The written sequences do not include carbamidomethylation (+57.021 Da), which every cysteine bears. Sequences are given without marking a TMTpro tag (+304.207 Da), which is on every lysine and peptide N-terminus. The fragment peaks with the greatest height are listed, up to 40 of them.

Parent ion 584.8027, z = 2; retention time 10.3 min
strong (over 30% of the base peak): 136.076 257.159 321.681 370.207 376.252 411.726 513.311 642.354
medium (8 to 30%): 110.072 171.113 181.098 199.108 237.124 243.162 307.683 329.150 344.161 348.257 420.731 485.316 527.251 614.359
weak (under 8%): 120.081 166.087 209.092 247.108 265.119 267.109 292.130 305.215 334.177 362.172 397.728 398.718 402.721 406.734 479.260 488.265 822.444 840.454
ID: AHEPTYF [0.99]
Modifications: only the fixed ones
Formula: C49[13C]7H78N10[15N]2O15
Monoisotopic mass: 1167.5885 Da
Share of listed intensity explained: 76%
Bonds covered: 6 of 6
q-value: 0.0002
Protein match: Filamin-A (Flna, Q8BTM8)
Precursor neutral mass: 1167.591 Da
Termini: one end was not made by the enzyme
Residues the ladder does not order: none
Peak assignments: 166.09 [y1], 329.15 [y2], 527.25 [y4], 376.25 [b1], 513.31 [b2], 642.35 [b3], 370.21 [b4++], 840.45 [b5], 420.73 [b5++], 822.44 [b5-H2O], 411.73 [b5-H2O++], 348.26 [a1], 485.32 [a2], 614.36 [a3], 171.11 [int(PT-CO)], 181.10 [int(PT-H2O)], 199.11 [int(PT)], 237.12 [int(TY-CO)], 247.11 [int(TY-H2O)], 265.12 [int(TY)], 267.11 [int(HE)], 344.16 [int(PTY-H2O)], 362.17 [int(PTY)], 110.07 [immonium H], 120.08 [immonium F], 136.08 [immonium Y], 305.22 [tag ion]

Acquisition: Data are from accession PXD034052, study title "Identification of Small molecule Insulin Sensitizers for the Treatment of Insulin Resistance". The sample was sourced from Mus musculus. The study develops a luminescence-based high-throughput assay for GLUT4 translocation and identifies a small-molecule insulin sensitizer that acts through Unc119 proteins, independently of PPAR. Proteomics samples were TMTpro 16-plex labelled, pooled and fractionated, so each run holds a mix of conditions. Reduction, alkylation, SP3 cleanup, trypsin/Lys-C digestion, TMTpro-16plex labelling, pooling, basic pH reverse-phase fractionation (24 fractions, 12 analysed), stage-tip desalting, LC-MS/MS on Orbitrap Eclipse. Sample conditions: multiplex: pooled TMTpro-16plex channels of mixed experimental conditions. Cleaved with trypsin. Which instrument and fragmentation? Orbitrap Eclipse and HCD.